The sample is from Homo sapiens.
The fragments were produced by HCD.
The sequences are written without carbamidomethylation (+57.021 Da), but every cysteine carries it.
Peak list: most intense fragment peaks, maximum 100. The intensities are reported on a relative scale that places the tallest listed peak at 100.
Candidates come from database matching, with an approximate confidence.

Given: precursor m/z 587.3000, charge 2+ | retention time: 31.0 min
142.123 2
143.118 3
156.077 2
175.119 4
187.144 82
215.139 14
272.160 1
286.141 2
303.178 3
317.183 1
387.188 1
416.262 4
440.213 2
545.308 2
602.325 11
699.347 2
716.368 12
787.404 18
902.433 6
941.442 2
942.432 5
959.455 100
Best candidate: TIGDANGEIQR [very high]
Chemical formula: C47H80N16O19 | Calculated mass: 1172.5786 Da | Mass error: +5.9 ppm | Intensity explained: 97% | From protein: Histone-arginine methyltransferase CARM1 (CARM1, Q86X55) | Taxon: Homo sapiens | Neutral mass: 1172.585 Da
Identified fragments: y9 (959.455) | a2 (187.144) | y7 (787.404) | b2 (215.139) | y6 (716.368) | y5 (602.325) | y8 (902.433) | y9-NH3 (942.432) | y1 (175.119) | y3 (416.262) | y2 (303.178) | internal-IGD (286.141) | y9-H2O (941.442) | y4 (545.308) | y6-NH3 (699.347) | b5-H2O (440.213) | b4 (387.188) | b3 (272.160)